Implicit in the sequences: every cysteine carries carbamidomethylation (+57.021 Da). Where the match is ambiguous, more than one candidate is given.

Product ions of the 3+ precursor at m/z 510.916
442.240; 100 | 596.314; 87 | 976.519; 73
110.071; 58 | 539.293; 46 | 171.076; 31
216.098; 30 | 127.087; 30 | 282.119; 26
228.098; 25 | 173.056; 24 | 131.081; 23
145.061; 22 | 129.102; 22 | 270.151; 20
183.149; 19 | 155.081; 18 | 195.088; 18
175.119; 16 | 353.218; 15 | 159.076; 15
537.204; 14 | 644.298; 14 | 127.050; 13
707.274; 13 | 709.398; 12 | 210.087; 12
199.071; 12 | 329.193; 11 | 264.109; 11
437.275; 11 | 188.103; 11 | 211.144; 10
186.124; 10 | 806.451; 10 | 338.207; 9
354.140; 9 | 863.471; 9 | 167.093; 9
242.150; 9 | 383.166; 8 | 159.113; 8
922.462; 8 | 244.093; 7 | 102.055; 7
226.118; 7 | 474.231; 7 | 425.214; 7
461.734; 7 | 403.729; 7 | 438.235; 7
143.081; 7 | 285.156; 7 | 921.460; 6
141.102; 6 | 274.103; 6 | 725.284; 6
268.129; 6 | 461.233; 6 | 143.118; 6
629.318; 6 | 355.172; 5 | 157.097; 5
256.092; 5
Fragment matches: {"H immonium": 110.071, "GP-28 internal": 127.087, "GT-28 internal": 131.081, "P[Oxidation]G-28 internal": 143.081, "a2": 145.061, "GP internal": 155.081, "GT internal": 159.076, "GH-28 internal": 167.093, "P[Oxidation]G internal": 171.076, "b2": 173.056, "y1": 175.119, "PI-28 internal": 183.149, "GH internal": 195.088, "PI internal": 211.144, "b3-18": 256.092, "SGH-18 internal": 264.109, "P[Oxidation]GP internal": 268.129, "y5^2": 270.151, "b3": 274.103, "SGH internal": 282.119, "y3": 329.193, "b8-18^2": 354.140, "TSGH internal": 383.166, "y8^2": 403.729, "y4-17": 425.214, "P[Oxidation]GPIG internal": 438.235, "y4": 442.240, "b6-18": 537.204, "y5": 539.293, "y6": 596.314, "y13^2": 629.318, "b8-18": 707.274, "y7": 709.398, "b8": 725.284, "y8": 806.451, "y9": 863.471, "y10": 976.519}
Top candidate: DGTSGHP[Oxidation]GPIGPP[Oxidation]GPR
Probability correct: 90%
Modifications: oxidation on P7 and oxidation on P13
Chemical formula: C64H99N21O23
Monoisotopic mass: 1529.7223 Da
Bonds covered: 11 of 15
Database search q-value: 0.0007
Precursor neutral mass: 1529.726 Da
Order not shown by the fragments: D1-G2, S4-H6, G14-P15

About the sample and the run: Organisms in this study: Homo sapiens and Mus musculus. Protein digestion was performed with trypsin. Data were collected on LTQ Orbitrap Velos.